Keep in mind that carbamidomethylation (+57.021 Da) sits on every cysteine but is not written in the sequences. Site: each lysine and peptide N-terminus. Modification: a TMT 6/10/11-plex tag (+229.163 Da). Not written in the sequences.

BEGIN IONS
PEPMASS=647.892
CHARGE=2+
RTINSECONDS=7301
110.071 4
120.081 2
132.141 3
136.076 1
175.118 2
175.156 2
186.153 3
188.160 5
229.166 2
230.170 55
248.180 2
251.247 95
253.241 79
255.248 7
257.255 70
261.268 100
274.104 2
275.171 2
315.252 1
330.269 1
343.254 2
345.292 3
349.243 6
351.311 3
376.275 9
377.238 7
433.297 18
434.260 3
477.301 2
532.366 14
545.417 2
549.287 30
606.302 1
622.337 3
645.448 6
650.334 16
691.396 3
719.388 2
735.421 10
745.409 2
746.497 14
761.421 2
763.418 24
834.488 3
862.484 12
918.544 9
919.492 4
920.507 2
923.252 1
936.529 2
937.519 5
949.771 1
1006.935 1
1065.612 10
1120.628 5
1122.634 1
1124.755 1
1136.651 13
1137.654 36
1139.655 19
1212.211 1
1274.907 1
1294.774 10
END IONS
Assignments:
m/z 376.275: y1 +K
m/z 433.297: y2 +G
m/z 532.366: y3 +V
m/z 645.448: y4 +L
m/z 746.497: y5 +T
m/z 918.544: y7 +GD
m/z 377.238: b1 +F
m/z 434.260: b2 +G
m/z 549.287: b3 +D
m/z 650.334: b4 +T
m/z 763.418: b5 +L
m/z 862.484: b6 +V
m/z 745.409: b5-H2O
m/z 349.243: a1
m/z 622.337: a4
m/z 735.421: a5
m/z 834.488: a6
m/z 1294.774: precursor
m/z 274.104: internal GDT
m/z 120.081: imm. F
m/z 230.170: tag ion
Proposed sequence: FGDTLVGK
Est. probability: 99%
Elemental formula: C54[13C]8H101N11[15N]2O16; Theoretical neutral mass: 1293.7698 Da; Explained intensity: 34%; Organism: Mytilus galloprovincialis; Observed mass: 1293.769 Da

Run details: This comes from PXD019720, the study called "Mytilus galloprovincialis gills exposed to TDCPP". Sample source (organism): Mytilus galloprovincialis. Sample details: run type: fraction series; material: gills; mixed conditions: control, solvent control (acetone) and TDCPP 10 µg/L at 7 and 28 days; extract: high pH reversed-phase peptide fraction; fraction: fraction 6. The enzyme used for digestion was trypsin. Source instrument: LTQ Orbitrap Elite.